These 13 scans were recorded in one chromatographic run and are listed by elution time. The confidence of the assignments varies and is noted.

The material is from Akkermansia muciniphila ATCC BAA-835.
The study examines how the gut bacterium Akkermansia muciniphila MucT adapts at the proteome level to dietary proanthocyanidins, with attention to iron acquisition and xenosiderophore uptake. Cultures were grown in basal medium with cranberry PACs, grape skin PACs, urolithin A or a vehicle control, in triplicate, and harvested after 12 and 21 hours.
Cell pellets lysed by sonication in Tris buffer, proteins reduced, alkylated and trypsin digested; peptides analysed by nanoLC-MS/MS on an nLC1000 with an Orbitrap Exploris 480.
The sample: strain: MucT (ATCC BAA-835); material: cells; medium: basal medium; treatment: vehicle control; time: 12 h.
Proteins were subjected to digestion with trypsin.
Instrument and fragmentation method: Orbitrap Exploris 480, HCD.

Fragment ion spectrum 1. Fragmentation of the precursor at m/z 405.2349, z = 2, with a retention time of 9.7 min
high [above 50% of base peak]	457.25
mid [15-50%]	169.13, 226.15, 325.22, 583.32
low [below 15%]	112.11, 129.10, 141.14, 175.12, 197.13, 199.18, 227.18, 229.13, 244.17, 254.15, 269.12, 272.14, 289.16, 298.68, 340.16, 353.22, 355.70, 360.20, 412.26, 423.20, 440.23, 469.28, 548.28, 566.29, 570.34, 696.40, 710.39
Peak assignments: nothing assigned
Leading candidate: no reliable match
Neutral mass: 808.455 Da

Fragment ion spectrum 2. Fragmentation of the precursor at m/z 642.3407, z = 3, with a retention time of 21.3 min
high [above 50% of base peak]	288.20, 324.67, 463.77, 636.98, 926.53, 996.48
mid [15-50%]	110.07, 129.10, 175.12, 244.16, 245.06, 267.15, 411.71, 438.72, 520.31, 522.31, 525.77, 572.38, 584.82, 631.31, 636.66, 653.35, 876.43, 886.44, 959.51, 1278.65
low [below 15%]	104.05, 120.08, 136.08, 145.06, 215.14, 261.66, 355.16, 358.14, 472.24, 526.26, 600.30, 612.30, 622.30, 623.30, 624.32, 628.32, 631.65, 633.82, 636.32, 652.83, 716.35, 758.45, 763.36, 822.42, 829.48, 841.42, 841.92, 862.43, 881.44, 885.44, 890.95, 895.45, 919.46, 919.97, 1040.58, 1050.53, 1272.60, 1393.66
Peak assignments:
b2(2+): 129.10
Y immonium: 136.08
y10(2+): 584.82
b11-17(2+): 628.32
precursor-18(3+): 636.32
precursor-17(3+): 636.66
y5: 653.35
b15-17(2+): 881.44
b7: 885.44
b7 iso1: 886.44
y9: 1040.58
Leading candidate: KKQQDEQTKASLETYK
Posterior probability: 0.30
Neutral mass: 1924.000 Da

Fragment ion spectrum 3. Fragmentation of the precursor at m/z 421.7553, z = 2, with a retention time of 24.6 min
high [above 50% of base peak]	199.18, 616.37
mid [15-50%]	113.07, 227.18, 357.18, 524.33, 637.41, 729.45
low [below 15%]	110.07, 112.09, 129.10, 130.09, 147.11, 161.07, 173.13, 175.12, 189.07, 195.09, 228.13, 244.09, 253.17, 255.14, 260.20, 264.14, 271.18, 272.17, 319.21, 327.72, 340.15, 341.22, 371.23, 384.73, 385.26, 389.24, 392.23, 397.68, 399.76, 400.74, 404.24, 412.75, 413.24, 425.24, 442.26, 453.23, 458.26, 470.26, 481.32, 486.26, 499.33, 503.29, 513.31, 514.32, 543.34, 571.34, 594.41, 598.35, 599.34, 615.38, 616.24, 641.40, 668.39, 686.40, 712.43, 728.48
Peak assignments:
R-17 immonium: 112.09
y1: 175.12
y2-17: 255.14
y4(2+): 271.18
y2: 272.17
y3: 385.26
precursor-18(2+): 412.75
precursor-17(2+): 413.24
b4: 458.26
y4-17: 524.33
a5: 543.34
b5: 571.34
b6: 668.39
Leading candidate: CVVRLPR
Posterior probability: 0.50
Neutral mass: 841.496 Da
Probably co-isolated: IILNELK, 2+, precursor 421.77. Ions: y1 147.11, b2 227.18, y2 260.20, y3 389.24, y4 503.29, y5 616.37, y6 729.45

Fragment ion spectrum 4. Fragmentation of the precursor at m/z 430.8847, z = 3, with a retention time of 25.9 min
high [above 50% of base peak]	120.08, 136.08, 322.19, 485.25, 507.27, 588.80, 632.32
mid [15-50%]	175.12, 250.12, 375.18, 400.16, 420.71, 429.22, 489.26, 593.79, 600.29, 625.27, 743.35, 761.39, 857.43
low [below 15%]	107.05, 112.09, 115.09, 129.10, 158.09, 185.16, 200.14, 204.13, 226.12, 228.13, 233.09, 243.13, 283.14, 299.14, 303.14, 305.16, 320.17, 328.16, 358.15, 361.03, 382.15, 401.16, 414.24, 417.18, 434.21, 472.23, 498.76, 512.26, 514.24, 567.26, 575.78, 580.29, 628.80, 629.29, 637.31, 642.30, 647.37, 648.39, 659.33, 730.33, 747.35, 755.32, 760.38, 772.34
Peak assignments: nothing assigned
Leading candidate: not identified
Neutral mass: 1289.632 Da

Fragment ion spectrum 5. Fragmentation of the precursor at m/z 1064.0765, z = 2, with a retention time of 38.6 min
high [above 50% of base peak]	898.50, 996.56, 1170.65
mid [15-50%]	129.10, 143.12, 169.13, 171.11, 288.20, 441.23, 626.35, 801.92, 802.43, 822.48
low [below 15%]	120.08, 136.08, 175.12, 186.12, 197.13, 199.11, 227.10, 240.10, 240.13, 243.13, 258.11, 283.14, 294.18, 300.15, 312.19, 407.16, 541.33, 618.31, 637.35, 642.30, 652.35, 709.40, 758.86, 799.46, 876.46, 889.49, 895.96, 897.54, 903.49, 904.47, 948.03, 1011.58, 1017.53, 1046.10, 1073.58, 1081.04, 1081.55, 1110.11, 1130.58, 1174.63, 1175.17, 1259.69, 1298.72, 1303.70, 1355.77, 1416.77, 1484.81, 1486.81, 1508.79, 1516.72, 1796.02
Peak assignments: nothing assigned
Leading candidate: not identified
Neutral mass: 2126.138 Da

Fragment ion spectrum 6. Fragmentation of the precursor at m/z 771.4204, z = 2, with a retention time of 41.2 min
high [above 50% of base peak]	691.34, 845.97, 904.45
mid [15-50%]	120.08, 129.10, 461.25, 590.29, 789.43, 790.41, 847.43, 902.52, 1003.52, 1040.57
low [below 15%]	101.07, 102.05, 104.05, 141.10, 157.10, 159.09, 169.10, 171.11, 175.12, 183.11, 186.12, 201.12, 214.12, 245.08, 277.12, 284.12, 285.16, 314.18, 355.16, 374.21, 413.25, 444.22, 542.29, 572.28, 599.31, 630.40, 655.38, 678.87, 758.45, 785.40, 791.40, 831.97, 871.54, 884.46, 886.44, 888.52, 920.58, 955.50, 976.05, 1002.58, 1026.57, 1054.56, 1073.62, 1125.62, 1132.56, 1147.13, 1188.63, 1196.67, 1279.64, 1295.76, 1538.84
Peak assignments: nothing assigned
Leading candidate: unidentified
Neutral mass: 1540.826 Da
Seems to contain ions of: GKGAVEGWVAVVRPGNILFEVGGVTESQAR, 4+, precursor 771.42. Ions: y1 175.12, b2 186.12, b4 314.18, y3 374.21, b5 413.25, y4 461.25, b6 542.29, y5 590.29, y6 691.34, b8 785.40, y8 847.43, b9 884.46, y9 904.45, b10 955.50, y10 1003.52, b11 1054.56, y11 1132.56

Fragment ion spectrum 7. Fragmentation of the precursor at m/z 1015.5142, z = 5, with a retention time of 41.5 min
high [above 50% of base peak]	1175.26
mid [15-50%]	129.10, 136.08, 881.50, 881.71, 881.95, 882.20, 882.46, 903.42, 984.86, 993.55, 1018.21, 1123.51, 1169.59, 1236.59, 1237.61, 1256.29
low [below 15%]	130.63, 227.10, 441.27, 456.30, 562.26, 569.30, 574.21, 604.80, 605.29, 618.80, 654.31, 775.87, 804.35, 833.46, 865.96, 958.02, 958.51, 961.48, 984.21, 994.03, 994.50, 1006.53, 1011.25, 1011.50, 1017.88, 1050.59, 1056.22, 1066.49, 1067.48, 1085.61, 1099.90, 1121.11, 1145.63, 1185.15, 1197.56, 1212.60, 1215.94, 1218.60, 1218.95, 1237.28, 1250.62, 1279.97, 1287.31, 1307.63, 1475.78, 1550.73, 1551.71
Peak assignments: nothing assigned
Leading candidate: unidentified
Neutral mass: 5072.535 Da

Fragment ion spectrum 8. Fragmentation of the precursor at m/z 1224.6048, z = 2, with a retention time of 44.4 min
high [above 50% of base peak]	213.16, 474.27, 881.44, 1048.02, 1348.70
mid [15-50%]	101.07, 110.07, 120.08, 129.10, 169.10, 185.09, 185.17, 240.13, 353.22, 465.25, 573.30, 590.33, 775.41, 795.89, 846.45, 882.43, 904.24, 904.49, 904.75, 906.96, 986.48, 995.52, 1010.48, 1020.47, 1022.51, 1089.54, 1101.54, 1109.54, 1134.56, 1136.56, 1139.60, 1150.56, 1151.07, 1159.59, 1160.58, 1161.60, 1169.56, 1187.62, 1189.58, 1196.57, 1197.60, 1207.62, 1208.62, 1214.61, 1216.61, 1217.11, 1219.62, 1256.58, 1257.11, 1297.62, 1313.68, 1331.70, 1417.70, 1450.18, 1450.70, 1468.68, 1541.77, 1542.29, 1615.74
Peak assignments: nothing assigned
Leading candidate: unassigned
Neutral mass: 2447.195 Da

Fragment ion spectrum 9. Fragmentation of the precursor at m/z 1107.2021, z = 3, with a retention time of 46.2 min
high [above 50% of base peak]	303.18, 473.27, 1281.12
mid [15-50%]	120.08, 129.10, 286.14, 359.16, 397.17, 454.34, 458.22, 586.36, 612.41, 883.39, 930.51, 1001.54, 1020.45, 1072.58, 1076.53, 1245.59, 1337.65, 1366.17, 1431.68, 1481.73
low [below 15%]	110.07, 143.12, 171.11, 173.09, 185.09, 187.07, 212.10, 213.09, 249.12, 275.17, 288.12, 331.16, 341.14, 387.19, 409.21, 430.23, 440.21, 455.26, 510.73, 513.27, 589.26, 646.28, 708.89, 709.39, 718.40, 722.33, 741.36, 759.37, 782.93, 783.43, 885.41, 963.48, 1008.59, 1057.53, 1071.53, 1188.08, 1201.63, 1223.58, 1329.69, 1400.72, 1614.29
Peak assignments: nothing assigned
Leading candidate: not identified
Neutral mass: 3318.584 Da

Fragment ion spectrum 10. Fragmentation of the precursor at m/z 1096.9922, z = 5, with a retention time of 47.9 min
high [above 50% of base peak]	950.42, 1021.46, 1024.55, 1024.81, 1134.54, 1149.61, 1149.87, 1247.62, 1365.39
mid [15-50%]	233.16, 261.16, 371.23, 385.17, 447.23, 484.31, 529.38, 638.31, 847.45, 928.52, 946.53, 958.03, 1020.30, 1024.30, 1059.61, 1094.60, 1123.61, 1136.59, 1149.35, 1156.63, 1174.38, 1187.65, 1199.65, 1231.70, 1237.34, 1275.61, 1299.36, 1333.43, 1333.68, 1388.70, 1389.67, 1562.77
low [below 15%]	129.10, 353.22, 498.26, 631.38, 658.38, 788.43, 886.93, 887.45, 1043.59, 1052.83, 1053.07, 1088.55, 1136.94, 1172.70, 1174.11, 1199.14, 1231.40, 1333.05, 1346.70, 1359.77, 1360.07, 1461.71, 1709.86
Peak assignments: nothing assigned
Leading candidate: unknown
Neutral mass: 5479.925 Da
Seems to contain ions of: VLSAIFTDVIIAPEYDAEAR, 2+, precursor 1097.08. Ions: b4 371.23, b5 484.31, b6 631.38, b8 847.45, b9 946.53, y8 950.42, y9 1021.46, b10 1059.61, y10 1134.54, y11 1247.62, y12 1346.70, y14 1562.77

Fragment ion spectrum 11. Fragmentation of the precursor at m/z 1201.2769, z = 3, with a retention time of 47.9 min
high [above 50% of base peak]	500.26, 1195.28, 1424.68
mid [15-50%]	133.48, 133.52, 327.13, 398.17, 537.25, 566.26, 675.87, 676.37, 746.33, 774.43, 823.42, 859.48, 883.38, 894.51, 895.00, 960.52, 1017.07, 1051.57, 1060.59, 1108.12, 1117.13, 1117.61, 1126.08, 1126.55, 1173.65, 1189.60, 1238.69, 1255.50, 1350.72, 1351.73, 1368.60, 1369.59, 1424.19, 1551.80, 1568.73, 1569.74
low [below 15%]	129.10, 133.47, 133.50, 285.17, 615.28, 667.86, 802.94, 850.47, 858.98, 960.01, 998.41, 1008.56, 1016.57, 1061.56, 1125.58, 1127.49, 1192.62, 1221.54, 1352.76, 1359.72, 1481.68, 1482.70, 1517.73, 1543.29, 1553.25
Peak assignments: nothing assigned
Leading candidate: unassigned
Neutral mass: 3600.809 Da

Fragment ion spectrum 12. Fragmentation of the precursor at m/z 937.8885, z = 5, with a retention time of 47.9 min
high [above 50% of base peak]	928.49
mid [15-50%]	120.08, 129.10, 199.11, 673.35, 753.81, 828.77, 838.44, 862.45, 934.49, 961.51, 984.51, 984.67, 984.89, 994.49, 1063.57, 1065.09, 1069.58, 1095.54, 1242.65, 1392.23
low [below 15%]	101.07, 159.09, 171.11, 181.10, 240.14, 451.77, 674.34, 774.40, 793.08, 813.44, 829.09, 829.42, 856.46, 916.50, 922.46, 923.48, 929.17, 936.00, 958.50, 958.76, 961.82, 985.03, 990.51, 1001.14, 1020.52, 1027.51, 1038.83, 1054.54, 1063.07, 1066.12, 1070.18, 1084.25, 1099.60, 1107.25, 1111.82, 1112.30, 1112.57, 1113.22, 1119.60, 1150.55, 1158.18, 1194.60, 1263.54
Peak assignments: nothing assigned
Leading candidate: unassigned
Neutral mass: 4684.406 Da

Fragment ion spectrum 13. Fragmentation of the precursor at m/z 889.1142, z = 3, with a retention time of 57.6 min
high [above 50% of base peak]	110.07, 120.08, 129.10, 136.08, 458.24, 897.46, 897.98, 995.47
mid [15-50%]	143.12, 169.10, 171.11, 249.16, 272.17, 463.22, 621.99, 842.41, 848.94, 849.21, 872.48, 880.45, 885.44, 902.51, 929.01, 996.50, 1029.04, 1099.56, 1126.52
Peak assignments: nothing assigned
Leading candidate: no peptide assigned
Neutral mass: 2664.321 Da